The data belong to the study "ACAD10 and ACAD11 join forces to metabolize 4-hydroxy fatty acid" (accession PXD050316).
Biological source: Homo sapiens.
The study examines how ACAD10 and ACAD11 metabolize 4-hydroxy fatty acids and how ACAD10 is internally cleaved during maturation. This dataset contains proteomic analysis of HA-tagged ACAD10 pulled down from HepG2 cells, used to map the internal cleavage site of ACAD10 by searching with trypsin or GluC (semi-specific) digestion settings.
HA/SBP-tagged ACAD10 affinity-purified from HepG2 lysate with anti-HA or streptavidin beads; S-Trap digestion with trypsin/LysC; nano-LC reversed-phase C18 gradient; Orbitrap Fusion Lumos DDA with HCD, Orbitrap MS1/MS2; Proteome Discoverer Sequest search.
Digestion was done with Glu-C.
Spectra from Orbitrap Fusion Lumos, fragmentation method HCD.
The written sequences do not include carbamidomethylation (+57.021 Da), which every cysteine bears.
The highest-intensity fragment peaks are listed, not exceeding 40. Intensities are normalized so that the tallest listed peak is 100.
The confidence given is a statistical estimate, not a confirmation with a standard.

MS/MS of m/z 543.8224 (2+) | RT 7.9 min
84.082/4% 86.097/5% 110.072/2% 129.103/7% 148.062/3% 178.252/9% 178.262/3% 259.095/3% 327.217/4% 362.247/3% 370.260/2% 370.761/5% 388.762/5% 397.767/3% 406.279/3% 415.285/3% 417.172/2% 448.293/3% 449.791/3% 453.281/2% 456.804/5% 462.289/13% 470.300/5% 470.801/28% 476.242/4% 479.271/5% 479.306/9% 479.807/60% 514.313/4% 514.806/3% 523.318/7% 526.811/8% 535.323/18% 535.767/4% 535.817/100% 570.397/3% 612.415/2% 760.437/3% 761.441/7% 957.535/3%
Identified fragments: y1 (148.062), y4 (476.242), y6 (760.437), b3 (327.217), b6^2 (370.260), b8^2 (470.300), y2-H2O (259.095), imm(K-NH3) (84.082), imm(L/I) (86.097)
ID: LGRKRKAEE (90%)
Mods: none; Elemental formula: C45H83N17O14; Calculated mass: 1085.6305 Da; Precursor mass error: -0.3 ppm; Matched intensity: 9%; Bonds covered: 4 of 8; Taxon: Homo sapiens; Measured neutral mass: 1085.630 Da